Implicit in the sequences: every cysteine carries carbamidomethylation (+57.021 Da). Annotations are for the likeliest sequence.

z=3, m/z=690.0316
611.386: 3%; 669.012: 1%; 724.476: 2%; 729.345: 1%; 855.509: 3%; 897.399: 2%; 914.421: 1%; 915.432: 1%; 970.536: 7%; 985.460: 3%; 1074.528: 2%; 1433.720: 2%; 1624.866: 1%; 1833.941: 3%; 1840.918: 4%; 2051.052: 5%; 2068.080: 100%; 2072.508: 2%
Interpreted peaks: y4+ (611.386), y5+ (724.476), y6+ (855.509), y7+ (970.536), y15+ (1840.918), b6+ (729.345), b8+ (914.421), b9+ (985.460), b8-NH3+ (897.399), prec+ (2068.080), b8+ isotope (915.432)
Proposed peptide: KVEEENQGAIDMIK(hib)HLK
Est. probability: 85%
Next best: something else (prob. 15%)
Modified residues: hydroxyisobutyrylation on K14 | Monoisotopic mass: 2067.0670 Da | Cleavages seen: 8 of 16 | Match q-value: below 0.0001 | Protein: Cytospin-B (Specc1, Q5SXY1) | Observed mass: 2067.073 Da

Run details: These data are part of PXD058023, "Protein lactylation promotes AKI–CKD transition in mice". The sample under study is from Mus musculus. Experimental condition: material: kidney. Peptides were generated by digestion with trypsin. Recorded on timsTOF Pro. Note that fragments of known charge are reported as if singly charged.